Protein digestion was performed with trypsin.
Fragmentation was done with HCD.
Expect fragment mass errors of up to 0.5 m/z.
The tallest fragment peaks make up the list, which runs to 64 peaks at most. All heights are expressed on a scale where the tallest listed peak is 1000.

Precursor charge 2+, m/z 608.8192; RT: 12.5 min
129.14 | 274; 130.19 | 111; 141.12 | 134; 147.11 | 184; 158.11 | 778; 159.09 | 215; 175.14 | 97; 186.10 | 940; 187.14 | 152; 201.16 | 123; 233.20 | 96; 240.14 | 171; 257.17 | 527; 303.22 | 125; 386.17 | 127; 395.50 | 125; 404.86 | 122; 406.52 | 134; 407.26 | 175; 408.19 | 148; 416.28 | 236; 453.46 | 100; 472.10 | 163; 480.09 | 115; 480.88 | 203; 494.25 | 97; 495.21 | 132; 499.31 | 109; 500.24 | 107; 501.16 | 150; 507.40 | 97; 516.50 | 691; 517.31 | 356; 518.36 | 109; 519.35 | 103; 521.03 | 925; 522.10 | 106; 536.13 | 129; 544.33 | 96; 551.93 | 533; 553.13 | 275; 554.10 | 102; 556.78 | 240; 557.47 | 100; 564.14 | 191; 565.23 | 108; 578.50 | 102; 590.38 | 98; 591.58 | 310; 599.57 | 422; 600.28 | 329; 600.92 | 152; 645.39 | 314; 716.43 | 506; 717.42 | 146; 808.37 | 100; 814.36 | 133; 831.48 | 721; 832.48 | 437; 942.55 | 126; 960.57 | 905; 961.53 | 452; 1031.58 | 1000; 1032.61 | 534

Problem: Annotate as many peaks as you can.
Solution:
y1-H2O: 129.14
y1: 147.11
a2: 158.11
b2: 186.10
b3-NH3: 240.14
b3: 257.17
y2: 303.22
b4: 386.17
y3: 416.28
y8++: 480.88
y4-H2O: 499.31
b5: 501.16
y9++: 516.50
y10++: 551.93
precursor-H2O++: 599.57
y5: 645.39
y6: 716.43
y6 iso1: 717.42
y7: 831.48
y7 iso1: 832.48
y8-H2O: 942.55
y8: 960.57
y8 iso1: 961.53
y9: 1031.58
y9 iso1: 1032.61

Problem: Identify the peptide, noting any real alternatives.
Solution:
- NAAEDAQTLRK, probability 99%

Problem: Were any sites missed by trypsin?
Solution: The number of missed sites is 1: after R10.

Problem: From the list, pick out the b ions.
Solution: b2, b3, b4 and b5.

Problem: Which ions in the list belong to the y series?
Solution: y1, y2, y3, y5, y6, y7, y8, y9 and y10.

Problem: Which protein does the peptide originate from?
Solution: Annexin A4 (ANXA4, P08132), residues 15 to 25; number of other genes with the same peptide: 3.